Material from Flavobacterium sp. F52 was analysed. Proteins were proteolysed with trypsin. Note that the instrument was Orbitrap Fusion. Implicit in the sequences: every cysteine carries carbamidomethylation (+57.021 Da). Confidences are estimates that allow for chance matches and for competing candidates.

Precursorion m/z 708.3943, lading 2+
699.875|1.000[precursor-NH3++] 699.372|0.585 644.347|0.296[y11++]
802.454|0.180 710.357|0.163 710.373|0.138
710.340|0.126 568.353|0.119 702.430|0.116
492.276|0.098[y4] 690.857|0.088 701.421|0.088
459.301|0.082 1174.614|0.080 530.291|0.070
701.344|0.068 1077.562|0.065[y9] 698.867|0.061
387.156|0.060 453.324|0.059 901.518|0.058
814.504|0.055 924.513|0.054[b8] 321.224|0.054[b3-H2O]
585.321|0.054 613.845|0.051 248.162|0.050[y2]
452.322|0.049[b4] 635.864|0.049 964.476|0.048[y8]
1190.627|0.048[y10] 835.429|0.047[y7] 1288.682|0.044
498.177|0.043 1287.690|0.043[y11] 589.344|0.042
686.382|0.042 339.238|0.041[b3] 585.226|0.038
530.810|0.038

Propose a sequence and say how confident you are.
KPLIETQNPFTK
Match probability: 99%

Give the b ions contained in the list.
b3, b4 and b8.